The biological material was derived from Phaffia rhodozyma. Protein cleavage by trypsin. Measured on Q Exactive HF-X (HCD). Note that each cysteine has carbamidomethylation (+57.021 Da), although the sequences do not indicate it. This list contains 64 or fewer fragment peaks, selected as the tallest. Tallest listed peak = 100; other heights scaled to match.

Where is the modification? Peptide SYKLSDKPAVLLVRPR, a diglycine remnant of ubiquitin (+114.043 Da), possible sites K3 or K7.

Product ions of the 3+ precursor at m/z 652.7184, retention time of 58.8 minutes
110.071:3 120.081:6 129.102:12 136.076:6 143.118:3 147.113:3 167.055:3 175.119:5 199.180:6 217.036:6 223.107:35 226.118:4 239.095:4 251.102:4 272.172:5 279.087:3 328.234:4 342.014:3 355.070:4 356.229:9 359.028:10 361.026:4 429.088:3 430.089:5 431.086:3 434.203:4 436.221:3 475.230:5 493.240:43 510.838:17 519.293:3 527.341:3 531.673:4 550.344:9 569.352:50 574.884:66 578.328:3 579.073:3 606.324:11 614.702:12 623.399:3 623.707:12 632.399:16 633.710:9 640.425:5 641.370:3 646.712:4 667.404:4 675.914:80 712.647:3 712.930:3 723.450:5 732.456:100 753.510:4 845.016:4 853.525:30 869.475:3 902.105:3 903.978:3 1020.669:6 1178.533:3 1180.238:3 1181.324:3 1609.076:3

The modification sits at K3, so the peptide is SYK(gg)LSDKPAVLLVRPR. When tested against y10++ at 574.884, y12++ at 675.914 and y13++ at 732.456, the placement at K3 holds and the placement at K7 does not.

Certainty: almost certain, 99%
Peak annotations: 136.08 -> Y immonium, 175.12 -> y1, 223.11 -> a2, 251.10 -> b2, 272.17 -> y2, 328.23 -> int(K(gg)L-CO), 356.23 -> int(K(gg)L), 475.23 -> b3-H2O, 493.24 -> b3, 510.84 -> y9++, 519.29 -> int(YK(gg)L), 527.34 -> y4, 569.35 -> y14+++, 574.88 -> y10++, 578.33 -> a4, 606.32 -> b4, 623.40 -> y5-NH3, 623.71 -> y15+++, 632.40 -> y11++, 640.43 -> y5, 646.71 -> precursor-H2O+++, 667.40 -> y12-NH3++, 675.91 -> y12++, 723.45 -> y13-H2O++, 732.46 -> y13++, 753.51 -> y6, 845.02 -> y14-NH3++, 853.53 -> y14++, 1020.67 -> y9